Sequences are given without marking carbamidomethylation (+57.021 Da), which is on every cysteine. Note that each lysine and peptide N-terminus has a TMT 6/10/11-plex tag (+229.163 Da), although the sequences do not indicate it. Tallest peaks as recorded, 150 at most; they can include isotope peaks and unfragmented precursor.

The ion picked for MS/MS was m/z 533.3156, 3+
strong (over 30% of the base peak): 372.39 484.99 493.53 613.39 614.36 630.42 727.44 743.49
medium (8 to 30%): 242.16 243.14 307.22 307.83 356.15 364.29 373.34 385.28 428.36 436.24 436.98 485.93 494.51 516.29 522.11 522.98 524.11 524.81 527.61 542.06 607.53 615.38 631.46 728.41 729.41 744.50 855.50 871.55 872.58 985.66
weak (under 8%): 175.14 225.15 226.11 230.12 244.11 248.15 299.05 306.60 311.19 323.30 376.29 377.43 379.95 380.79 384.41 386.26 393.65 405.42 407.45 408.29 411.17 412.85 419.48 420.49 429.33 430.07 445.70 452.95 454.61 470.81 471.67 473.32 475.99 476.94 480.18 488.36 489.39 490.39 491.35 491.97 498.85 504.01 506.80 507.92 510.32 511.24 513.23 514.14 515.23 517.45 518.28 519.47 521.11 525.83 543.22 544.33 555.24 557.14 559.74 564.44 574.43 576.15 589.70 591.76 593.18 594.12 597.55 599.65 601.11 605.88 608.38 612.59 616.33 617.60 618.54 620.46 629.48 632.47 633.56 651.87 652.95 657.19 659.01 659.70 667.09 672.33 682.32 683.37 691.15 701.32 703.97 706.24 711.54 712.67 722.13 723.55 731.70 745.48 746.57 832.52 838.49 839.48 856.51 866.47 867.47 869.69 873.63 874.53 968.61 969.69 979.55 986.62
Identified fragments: y_1 175.14, y_3 385.28, y_4 516.29, y_5 613.39, y_5(2+) 307.22, y_6 727.44, y_6(2+) 364.29, y_7 855.50, y_7(2+) 428.36, y_8(2+) 484.99, b_4 630.42, b_5 743.49, b_5(2+) 372.39, b_6 871.55, b_6(2+) 436.24, b_7 985.66, b_7(2+) 493.53, b_8(2+) 542.06, b_9(2+) 607.53, precursor-18(3+) 527.61, y_3 13C 386.26, y_5 13C 614.36, b_4 13C 631.46, y_6 13C 728.41, b_5 13C 744.50, y_7 13C 856.51, b_6 13C 872.58, b_7 13C 986.62
Peptide matches:
1. VTTVIQNPMPIR [0.99]
PTMs: only the fixed ones; Chemical formula: C68[13C]4H125N18[15N]O19S; Theoretical neutral mass: 1596.9224 Da; Precursor error: +1.6 ppm; Matched intensity: 61%; From protein: B-cell receptor CD22 (CD22, P20273); Residues: 422-433; Species: Homo sapiens; Neutral mass: 1596.925 Da; Order not fixed by the main ion series: V1-V4, P10-I11

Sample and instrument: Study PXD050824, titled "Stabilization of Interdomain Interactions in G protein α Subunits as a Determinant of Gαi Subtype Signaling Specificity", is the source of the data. Taxonomy: Homo sapiens. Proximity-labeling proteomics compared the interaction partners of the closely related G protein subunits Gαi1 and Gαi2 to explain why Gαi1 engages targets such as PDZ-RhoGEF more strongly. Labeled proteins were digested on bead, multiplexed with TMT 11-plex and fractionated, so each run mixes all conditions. The digestion used trypsin. MS instrument: Orbitrap Fusion | fragmentation: CID. Expect fragment mass errors of up to 0.5 m/z.